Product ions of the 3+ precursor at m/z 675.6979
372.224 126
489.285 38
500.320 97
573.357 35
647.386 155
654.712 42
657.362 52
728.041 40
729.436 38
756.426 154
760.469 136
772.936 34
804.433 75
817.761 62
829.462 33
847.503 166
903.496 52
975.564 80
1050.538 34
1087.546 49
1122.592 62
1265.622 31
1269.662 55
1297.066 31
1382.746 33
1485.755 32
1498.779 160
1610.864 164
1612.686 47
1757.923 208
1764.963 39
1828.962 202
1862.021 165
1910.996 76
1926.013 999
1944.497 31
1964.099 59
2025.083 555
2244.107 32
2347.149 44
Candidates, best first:
* VPAFLDLFM(+15.99)QSLFKPGAK 99%
Modifications: oxidation on M9; Chemical formula: C97H149N21O24S; Calculated mass: 2024.0805 Da; Error: -4.3 ppm; Bonds covered: 13 of 17; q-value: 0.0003; Protein match: Negative elongation factor D (Nelfcd, Q922L6); Residues whose order the peaks leave open: L5-D6, P15-K18
Peak annotations: y4 at 372.224; y5 at 500.320; y6 at 647.386; y7 at 760.469; y8 at 847.503; y9 at 975.564; y10 at 1122.592; y11 at 1269.662; y12 at 1382.746; y14 at 1610.864; y15 at 1757.923; y16 at 1828.962; y17 at 1926.013; b7 at 756.426; b8 at 903.496; b9 at 1050.538; b11 at 1265.622; y16-CH4SO at 1764.963; y17-CH4SO at 1862.021; prec at 2025.083; internal PAFLDL at 657.362

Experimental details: The sample analysed here came from Mus musculus. Peptides were generated by digestion with trypsin. Acquisition was done on timsTOF Pro. Processing: isotope clusters collapsed and converted to charge 1; other peaks left as measured.